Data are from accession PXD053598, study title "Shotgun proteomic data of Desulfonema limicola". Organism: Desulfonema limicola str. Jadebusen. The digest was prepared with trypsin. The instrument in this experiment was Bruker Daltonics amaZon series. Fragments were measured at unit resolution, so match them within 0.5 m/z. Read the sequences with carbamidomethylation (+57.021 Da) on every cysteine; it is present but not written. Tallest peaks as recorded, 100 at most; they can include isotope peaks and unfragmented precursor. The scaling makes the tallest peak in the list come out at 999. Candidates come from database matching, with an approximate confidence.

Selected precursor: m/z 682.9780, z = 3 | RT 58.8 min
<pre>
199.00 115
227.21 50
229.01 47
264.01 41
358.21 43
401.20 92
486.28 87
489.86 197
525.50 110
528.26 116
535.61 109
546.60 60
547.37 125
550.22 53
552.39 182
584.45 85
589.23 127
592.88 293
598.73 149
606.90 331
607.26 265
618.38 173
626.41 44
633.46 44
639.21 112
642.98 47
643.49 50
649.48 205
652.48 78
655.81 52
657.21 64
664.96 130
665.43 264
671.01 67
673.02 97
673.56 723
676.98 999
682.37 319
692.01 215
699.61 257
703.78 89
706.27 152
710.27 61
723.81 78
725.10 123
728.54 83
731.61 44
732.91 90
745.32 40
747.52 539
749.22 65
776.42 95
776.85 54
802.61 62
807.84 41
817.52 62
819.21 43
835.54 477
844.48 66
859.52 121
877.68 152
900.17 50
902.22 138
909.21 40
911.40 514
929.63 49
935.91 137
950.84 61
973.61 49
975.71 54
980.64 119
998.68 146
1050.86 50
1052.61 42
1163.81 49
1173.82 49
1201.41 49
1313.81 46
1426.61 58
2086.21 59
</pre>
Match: IIENENHQAYWTDAGGTK
Estimated probability: 0.99
Elemental formula: C89H131N25O31
Mass error: -15.7 ppm
Cleavages seen: 7 of 17
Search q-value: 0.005
Protein: Immunoglobulin-like fold-containing (dnl_07820, A0A975B4D1)
Position in protein: 340-357
Species: Desulfonema limicola
What each peak is:
  227.21 b2
  489.86 b8(2+)
  525.50 b9(2+)
  535.61 y10(2+)
  606.90 b10(2+)
  649.48 y7
  676.98 p-18(3+)
  725.10 y13(2+)
  807.84 b13(2+)
  817.52 y8-18
  835.54 y8
  902.22 y16-18(2+)
  980.64 y9-18
  998.68 y9
  1052.61 y10-17